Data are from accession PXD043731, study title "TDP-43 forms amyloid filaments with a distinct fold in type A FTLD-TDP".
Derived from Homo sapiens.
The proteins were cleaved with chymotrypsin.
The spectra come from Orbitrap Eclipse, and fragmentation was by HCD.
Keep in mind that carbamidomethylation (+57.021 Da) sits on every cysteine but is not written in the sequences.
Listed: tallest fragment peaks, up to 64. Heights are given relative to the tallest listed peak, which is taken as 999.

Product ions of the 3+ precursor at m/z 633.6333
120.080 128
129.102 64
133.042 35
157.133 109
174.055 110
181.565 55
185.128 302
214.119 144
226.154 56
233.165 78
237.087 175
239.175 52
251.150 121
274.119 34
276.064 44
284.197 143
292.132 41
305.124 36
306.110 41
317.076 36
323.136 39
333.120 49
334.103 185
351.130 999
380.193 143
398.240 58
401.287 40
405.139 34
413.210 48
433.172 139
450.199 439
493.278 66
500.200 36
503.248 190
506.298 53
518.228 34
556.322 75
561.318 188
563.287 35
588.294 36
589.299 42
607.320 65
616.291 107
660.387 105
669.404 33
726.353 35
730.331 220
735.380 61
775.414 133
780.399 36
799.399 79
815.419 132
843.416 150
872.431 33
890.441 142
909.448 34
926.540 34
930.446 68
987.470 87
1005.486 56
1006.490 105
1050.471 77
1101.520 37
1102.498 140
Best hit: LHEINQNCDDVCRIL
How sure: 99%
Modifications: only the fixed ones | Molecular formula: C77H127N25O27S2 | Theoretical neutral mass: 1897.8775 Da | Mass error: +0.3 ppm | Intensity explained: 18% | Backbone bonds with an ion: 11 of 14 | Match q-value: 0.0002 | Protein match: Ras-related protein Rab-35 (RAB35, Q15286) | Residues: 103-117 | Taxon: Homo sapiens | Observed mass: 1897.878 Da
Fragment assignments: {"401.287": "y3", "561.318": "y4", "660.387": "y5", "775.414": "y6", "890.441": "y7", "1050.471": "y8", "251.150": "b2", "380.193": "b3", "493.278": "b4", "607.320": "b5", "735.380": "b6", "872.431": "y7-H2O", "133.042": "imm C(cam)"}